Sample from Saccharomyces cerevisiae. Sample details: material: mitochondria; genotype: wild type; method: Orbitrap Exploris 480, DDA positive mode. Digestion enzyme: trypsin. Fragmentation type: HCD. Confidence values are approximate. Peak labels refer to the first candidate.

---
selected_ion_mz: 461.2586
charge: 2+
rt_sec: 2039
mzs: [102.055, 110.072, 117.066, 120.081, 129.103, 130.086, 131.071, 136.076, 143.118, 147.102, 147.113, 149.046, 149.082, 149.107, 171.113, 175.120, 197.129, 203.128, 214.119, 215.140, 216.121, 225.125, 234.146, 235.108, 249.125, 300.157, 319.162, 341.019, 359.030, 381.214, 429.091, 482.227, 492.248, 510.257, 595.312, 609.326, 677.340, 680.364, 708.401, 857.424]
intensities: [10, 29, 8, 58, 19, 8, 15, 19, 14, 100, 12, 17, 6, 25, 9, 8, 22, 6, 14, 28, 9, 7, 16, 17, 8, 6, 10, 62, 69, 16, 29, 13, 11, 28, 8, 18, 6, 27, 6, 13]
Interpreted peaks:
| m/z | ion |
|---|---|
| 147.11 | y1+ |
| 319.16 | y3+ |
| 482.23 | y4+ |
| 595.31 | y5+ |
| 708.40 | y6+ |
| 214.12 | b2+ |
| 129.10 | y1-H2O+ |
| 130.09 | y1-NH3+ |
| 136.08 | imm(Y) |
Top hit: VNLLYGN[+0.9840]K
Est. probability: 90%
Competing matches: none
Mods: deamidation on N7
Chemical formula: C42H68N10O13
Calculated mass: 920.4967 Da
Precursor mass error: +6.4 ppm
Intensity explained: 13%
Backbone bonds with an ion: 5 of 7
Protein: NADH-cytochrome b5 reductase 2 (MCR1, P36060)
Protein positions: 191-198